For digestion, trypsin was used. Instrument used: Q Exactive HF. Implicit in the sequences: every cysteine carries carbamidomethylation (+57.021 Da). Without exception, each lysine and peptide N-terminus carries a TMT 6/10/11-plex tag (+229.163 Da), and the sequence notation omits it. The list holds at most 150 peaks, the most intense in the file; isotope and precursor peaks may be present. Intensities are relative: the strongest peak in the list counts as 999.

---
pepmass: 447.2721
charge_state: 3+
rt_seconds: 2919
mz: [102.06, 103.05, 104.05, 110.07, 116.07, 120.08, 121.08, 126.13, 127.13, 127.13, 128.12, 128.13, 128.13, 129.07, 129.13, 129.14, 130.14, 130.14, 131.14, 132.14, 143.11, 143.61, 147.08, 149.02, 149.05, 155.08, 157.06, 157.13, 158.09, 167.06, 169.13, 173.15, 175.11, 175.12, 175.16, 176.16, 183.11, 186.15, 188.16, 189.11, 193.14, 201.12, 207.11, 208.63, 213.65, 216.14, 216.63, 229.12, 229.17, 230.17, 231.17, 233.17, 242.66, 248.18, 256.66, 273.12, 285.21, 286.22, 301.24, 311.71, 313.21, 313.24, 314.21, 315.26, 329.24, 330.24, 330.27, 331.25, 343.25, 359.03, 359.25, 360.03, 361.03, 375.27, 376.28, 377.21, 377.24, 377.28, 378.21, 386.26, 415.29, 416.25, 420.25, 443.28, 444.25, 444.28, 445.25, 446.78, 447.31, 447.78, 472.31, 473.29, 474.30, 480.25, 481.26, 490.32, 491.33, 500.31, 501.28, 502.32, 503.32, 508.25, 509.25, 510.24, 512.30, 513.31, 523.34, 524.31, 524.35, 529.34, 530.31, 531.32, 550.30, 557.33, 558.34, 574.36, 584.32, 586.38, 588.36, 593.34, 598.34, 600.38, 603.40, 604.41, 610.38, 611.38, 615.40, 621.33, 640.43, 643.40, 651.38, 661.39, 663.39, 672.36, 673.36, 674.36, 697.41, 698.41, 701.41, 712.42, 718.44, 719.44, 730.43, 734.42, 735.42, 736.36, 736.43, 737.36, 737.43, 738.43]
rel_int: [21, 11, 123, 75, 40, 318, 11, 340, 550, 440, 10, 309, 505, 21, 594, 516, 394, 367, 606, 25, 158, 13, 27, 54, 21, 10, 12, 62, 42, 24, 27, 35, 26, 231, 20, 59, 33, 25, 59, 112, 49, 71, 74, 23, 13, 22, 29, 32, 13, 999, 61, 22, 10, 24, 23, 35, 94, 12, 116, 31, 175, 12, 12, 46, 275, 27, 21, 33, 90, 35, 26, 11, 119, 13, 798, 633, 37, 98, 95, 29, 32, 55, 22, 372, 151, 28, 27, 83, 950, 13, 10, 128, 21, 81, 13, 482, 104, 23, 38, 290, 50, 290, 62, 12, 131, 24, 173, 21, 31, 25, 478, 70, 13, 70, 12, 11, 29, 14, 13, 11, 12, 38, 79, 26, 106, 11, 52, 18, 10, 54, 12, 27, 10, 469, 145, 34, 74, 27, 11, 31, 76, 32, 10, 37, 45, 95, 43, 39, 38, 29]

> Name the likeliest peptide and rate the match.
VNSLSSFK [confident, 99%]

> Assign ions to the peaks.
230.17 whole tag, 376.28 y1, 131.14 reporter ion, 129.13 reporter ion, 127.13 reporter ion, 129.14 reporter ion, 128.13 reporter ion, 530.31 b3, 127.13 reporter ion, 130.14 reporter ion, 443.28 b2, 130.14 reporter ion, 126.13 reporter ion, 120.08 imm. F, 128.13 reporter ion, 502.32 a3, 329.24 b1, 523.34 y2, 512.30 b3-H2O, 301.24 a1, 610.38 y3, 377.28 y1 isotope, 697.41 y4, 531.32 b3 isotope, 231.17 whole tag isotope, 643.40 b4, 615.40 a4, 503.32 a3 isotope, 415.29 a2, 712.42 b5-H2O, 524.35 y2 isotope, 444.28 b2 isotope, 698.41 y4 isotope, 330.24 b1 isotope, 359.25 y1-NH3, 132.14 reporter ion isotope, 513.31 b3-H2O isotope, 121.08 imm. F isotope, 611.38 y3 isotope, 128.12 reporter ion, 730.43 b5

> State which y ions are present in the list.
y1, y2, y3 and y4.

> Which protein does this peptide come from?
Collagen alpha-2(VI) chain (Col6a2, Q02788), residues 696 to 703.